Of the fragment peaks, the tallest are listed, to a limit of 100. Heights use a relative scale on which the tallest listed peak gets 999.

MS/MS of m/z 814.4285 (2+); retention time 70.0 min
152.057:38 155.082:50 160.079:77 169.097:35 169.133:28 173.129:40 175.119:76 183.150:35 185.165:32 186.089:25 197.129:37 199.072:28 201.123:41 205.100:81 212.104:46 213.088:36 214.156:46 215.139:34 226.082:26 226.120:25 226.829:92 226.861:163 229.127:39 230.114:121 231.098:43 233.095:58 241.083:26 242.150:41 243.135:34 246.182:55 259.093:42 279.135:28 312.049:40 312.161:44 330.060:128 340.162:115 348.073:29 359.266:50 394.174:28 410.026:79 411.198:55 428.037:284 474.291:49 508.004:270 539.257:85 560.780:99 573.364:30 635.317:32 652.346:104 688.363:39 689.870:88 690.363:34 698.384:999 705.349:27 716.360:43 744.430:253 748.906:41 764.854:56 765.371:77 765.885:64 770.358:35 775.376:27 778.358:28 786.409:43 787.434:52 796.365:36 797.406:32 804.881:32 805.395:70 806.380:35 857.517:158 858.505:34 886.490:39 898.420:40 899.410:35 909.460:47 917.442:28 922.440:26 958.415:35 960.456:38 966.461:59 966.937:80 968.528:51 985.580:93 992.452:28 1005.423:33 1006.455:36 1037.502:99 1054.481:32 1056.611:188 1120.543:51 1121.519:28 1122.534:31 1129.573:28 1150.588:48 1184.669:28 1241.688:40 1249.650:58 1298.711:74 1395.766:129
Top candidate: MTPGGQAQIGNVDLVK
Confidence: 99%
Other candidates: none in contention
Mods: none
Cleavages seen: 13 of 15
From protein: N-acetylglucosamine repressor (nagC, P0AF22)
Organism: Escherichia coli
Order taken from the database: G10-N11, V15-K16
Fragment matches:
205.100  a2
212.104  internal-PGG
233.095  b2
246.182  y2
340.162  internal-PGGQ
359.266  y3
411.198  internal-PGGQA
474.291  y4
539.257  internal-PGGQAQ
573.364  y5
689.870  y14-NH3 2+
698.384  y14 2+
744.430  y7
748.906  y15 2+
857.517  y8
985.580  y9
1037.502  b11-H2O
1056.611  y10
1184.669  y11
1241.688  y12
1298.711  y13
1395.766  y14

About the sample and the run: The origin of the sample is Escherichia coli. Conditions of this sample: material: cells. Proteolytic enzyme: trypsin. Note that fragmentation was by HCD.